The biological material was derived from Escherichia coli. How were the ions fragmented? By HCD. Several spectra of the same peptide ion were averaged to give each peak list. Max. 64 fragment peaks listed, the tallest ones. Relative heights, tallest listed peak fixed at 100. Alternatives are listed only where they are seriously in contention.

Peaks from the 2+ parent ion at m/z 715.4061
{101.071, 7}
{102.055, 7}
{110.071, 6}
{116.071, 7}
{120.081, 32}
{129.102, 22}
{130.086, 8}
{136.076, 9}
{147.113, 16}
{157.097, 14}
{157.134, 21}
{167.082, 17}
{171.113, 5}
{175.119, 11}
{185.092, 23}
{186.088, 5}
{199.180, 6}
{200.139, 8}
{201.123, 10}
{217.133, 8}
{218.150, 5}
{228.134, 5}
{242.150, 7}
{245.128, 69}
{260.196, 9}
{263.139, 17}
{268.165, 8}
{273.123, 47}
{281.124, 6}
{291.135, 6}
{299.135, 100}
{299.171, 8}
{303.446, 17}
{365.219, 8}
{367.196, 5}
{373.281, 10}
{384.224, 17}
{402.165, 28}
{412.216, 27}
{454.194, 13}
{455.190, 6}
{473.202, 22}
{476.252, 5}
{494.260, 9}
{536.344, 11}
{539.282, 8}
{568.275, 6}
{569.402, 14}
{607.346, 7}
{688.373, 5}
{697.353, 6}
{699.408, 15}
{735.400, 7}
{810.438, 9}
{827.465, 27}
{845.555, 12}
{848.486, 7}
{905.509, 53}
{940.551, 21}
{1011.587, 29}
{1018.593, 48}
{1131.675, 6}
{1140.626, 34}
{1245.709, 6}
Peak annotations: y1 = 147.113, y2 = 218.150, y3 = 365.219, y4 = 494.260, y5 = 607.346, y6 = 735.400, y7 = 848.486, y8 = 905.509, y9 = 1018.593, y10 = 1131.675, y11 = 1245.709, b2 = 185.092, b3 = 299.135, b4 = 412.216, y1-H2O = 129.102, y1-NH3 = 130.086, y2-H2O = 200.139, y2-NH3 = 201.123, y4-H2O = 476.252, b2-H2O = 167.082, b3-H2O = 281.124, a2 = 157.097, a4 = 384.224, int. IG = 171.113, int. AN = 186.088, int. NI = 228.134, int. IQ = 242.150, int. ANI = 299.171, immonium Q = 101.071, immonium E = 102.055, immonium F = 120.081
Call: (ac)-AANIIGIQIEFAK, very high, 99%
Explained intensity: 49%
Cleavages seen: 11 of 12
Protein's organism: Escherichia coli